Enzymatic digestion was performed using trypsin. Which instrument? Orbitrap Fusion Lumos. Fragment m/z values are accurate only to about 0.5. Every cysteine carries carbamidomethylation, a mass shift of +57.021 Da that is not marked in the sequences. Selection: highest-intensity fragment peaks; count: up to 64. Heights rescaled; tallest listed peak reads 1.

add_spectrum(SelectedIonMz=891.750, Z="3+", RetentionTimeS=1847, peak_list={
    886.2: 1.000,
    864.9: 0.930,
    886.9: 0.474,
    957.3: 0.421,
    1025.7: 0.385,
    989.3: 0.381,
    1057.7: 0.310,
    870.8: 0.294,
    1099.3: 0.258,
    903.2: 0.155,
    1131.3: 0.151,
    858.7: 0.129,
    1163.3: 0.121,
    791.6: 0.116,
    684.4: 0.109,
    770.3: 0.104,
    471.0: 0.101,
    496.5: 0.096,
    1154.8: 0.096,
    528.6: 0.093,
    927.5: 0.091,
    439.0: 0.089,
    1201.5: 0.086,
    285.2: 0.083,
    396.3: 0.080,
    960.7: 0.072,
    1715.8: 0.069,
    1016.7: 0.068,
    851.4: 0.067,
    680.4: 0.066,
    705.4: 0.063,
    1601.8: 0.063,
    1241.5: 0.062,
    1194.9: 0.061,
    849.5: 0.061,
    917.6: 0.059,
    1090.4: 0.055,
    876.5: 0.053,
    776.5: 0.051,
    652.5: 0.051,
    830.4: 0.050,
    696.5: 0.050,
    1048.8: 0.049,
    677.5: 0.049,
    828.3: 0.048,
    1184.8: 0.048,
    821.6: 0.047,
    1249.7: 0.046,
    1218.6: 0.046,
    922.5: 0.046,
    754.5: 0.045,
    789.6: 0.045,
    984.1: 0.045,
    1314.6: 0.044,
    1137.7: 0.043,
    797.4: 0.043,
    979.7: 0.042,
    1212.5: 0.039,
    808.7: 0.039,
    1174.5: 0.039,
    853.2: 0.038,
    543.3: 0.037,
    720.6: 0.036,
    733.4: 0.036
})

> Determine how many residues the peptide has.
Its length is 23 residues.

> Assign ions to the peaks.
471.0 (y7²⁺), 528.6 (y8²⁺ +D), 1241.5 (y10 +AD), 821.6 (y14²⁺), 903.2 (y15²⁺ +Y), 960.7 (y16²⁺ +D), 989.3 (y17²⁺ +G), 1057.7 (y18²⁺ +H), 1131.3 (y19²⁺ +F), 285.2 (b3 +QGV), 1218.6 (b11), 677.5 (y5-NH3), 922.5 (y7-H2O), 396.3 (b4-NH3), 543.3 (b5-NH3), 680.4 (b6-NH3), 851.4 (b8-H2O), 1201.5 (b11-NH3), 1314.6 (b12-NH3), 1601.8 (b15-NH3), 1715.8 (b16-H2O), 858.7 (b16-H2O²⁺ or b16-NH3²⁺)

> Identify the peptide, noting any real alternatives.
QGVQFHGDYGELTADDM(+15.99)VYSIRR
P(correct): 0.99

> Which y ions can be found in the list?
y7, y8, y10, y14, y15, y16, y17, y18 and y19.

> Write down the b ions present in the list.
b3 and b11.

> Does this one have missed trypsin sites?
1 missed: after R22.